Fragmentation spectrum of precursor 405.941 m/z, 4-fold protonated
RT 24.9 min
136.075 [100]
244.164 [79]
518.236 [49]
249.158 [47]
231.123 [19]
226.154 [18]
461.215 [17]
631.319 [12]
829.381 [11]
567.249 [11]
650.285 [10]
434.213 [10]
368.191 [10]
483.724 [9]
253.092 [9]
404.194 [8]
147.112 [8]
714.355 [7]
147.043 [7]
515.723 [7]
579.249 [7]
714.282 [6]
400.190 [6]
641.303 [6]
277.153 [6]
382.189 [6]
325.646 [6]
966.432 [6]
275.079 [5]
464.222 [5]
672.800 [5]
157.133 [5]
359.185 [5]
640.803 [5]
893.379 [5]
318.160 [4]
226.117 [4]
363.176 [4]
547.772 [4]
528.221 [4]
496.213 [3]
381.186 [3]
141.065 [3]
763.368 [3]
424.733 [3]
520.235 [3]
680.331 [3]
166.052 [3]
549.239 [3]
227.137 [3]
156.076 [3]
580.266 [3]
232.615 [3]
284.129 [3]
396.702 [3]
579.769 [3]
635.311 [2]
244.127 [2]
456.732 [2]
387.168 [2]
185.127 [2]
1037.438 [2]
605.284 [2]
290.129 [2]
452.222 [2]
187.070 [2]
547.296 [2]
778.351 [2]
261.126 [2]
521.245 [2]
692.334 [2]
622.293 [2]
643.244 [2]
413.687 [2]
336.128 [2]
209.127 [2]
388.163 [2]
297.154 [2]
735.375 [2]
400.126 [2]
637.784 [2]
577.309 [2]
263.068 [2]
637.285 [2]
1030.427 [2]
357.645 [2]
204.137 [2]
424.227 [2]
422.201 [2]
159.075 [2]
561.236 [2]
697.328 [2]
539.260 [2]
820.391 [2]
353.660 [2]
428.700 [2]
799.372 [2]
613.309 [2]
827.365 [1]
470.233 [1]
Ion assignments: y1 +K at 147.112, y2 +P at 244.164, y3 +C[Carbamidomethyl] at 404.194, y4 +G at 461.215, y5 +G at 518.236, y6 +L at 631.319, y7 +M[Oxidation] at 778.351, y8 +N[Deamidated] at 893.379, y9 2+ +H at 515.723, y10 2+ +K at 579.769, y11 2+ +D at 637.285, y12 2+ +A at 672.800, b2 +YI at 277.153, b7 2+ at 422.201, y2-H2O at 226.154, y2-NH3 at 227.137, y3-NH3 at 387.168, y7-CH4SO at 714.355, y8-CH4SO at 829.381, y9-CH4SO 2+ at 483.724, y10-CH4SO 2+ at 547.772, y11-CH4SO 2+ at 605.284, y12-CH4SO 2+ at 640.803, b7-NH3 2+ at 413.687, a2 at 249.158, internal IA-CO at 157.133, internal AD-CO at 159.075, internal IA at 185.127, internal AD at 187.070, internal DK at 244.127, internal HN[Deamidated] at 253.092, internal M[Oxidation]L at 261.126, internal N[Deamidated]M[Oxidation] at 263.068, internal GGC[Carbamidomethyl] at 275.079, internal DKH at 381.186, internal LGGC[Carbamidomethyl] at 388.163, internal HN[Deamidated]M[Oxidation] at 400.126, internal ADKH at 452.222, internal DKHN[Deamidated] at 496.213, internal KHN[Deamidated]M[Oxidation] at 528.221, Y immonium at 136.075, y10 2+ isotope at 580.266, y11 2+ isotope at 637.784, y12-CH4SO 2+ isotope at 641.303
Top candidate: YIADKHN[Deamidated]M[Oxidation]LGGC[Carbamidomethyl]PK
Conf.: 99%
Theoretical neutral mass: 1619.7436 Da | Bonds covered: 12 of 13 | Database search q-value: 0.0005 | Taxon: Schistosoma japonicum

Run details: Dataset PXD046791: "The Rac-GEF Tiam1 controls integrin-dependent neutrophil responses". Taxonomy: Mus musculus. The sample: material: neutrophils; treatment: fMLP; bait GST-Rac1-G15A; extract: GST-Rac1-G15A pull-down, high-pH reversed-phase fractions. The protein sample was treated with trypsin for digestion. Acquisition: HCD on Orbitrap Fusion Lumos.